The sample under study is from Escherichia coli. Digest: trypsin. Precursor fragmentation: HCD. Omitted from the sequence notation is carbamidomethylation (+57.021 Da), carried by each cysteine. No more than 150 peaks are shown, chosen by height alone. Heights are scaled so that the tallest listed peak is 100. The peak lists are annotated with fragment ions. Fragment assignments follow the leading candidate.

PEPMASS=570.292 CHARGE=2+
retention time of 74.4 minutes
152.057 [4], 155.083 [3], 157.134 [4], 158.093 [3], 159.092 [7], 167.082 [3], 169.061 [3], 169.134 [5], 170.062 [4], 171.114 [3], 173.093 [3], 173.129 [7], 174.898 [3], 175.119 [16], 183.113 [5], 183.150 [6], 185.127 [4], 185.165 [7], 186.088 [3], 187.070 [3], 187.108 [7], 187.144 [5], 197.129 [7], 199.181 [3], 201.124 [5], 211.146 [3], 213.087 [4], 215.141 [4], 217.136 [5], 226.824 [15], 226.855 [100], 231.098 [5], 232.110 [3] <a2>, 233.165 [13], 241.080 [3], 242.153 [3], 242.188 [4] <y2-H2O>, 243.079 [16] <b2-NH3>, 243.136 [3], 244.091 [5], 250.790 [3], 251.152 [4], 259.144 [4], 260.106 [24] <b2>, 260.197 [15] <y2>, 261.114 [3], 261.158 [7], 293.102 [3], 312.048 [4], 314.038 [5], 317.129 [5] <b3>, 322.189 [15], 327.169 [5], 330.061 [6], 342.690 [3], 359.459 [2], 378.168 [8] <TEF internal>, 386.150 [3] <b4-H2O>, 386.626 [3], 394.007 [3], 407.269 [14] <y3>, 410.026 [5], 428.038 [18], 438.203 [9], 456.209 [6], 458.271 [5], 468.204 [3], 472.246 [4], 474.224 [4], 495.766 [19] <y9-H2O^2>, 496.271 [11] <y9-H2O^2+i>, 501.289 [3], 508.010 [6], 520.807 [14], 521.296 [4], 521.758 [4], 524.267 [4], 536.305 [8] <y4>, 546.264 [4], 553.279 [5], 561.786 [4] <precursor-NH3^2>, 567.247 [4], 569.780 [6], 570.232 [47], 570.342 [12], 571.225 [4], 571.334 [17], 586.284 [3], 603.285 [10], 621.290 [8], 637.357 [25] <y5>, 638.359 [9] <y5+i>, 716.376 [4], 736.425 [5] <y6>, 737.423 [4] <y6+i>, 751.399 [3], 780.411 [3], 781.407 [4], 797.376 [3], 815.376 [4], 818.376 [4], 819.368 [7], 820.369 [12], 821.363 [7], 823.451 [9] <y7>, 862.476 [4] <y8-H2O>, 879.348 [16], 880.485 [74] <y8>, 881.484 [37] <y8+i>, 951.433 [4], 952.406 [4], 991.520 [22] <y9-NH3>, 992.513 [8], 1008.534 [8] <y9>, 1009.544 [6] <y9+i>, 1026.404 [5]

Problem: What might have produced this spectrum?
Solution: MQGSVTEFLK, probability 0.99

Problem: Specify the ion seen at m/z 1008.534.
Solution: m/z 1008.534: y9, the last 9 residues (QGSVTEFLK), charge 1+.

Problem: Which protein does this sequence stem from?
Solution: DNA-directed RNA polymerase subunit alpha (rpoA, P0A7Z6), residues 1 to 10.